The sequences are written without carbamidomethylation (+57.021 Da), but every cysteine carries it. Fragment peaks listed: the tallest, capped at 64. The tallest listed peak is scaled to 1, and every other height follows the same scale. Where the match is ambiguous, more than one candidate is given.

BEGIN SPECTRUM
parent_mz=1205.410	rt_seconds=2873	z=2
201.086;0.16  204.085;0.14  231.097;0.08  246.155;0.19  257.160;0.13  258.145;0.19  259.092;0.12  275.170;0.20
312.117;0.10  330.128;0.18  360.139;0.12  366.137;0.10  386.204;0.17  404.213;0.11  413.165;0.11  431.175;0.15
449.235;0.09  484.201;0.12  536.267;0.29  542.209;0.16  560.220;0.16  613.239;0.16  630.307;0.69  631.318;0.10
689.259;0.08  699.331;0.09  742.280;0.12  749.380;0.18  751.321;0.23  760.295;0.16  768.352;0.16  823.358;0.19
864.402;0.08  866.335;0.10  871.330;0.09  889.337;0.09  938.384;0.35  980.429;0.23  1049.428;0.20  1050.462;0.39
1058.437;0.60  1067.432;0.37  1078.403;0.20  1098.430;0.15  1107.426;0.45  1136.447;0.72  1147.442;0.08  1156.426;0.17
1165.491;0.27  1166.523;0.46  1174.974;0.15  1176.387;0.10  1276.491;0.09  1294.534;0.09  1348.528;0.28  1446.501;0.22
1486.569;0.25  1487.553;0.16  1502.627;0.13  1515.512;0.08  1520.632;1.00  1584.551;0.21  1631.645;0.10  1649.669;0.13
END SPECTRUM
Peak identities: y2 +QK at 275.170; y3 +E at 404.213; y5 +PE at 630.307; y9 at 1176.387; b7 at 823.358; b8 +D at 938.384; b9 +E at 1067.432; b12 +S[+79.9663]PD at 1446.501; y2-H2O at 257.160; y2-NH3 at 258.145; y3-H2O at 386.204; y6-H3PO4 at 699.331; y7-H3PO4 at 866.335; y9-H3PO4 at 1078.403; b9-H2O at 1049.428; b10-H3PO4 at 1136.447; b12-H3PO4 at 1348.528; b13-H3PO4 at 1515.512; prec-H3PO4++ at 1156.426; int. PEEQ at 484.201
Peptide call: SVYSDRDDES[+79.9663]PDS[+79.9663]S[+79.9663]PEEQK
Certainty: secure, 99%
Calculated mass: 2408.7972 Da
Explained intensity: 35%
Bond coverage: 8 of 18
Precursor neutral mass: 2408.805 Da
Stretches of unproven order: S1-D7, P11-D12, P15-E16, Q18-K19

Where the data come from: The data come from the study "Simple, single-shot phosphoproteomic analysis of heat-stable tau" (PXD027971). Species in the dataset: Macaca mulatta and Rattus norvegicus. Protein cleavage by trypsin. Mass spectrometer: Q Exactive.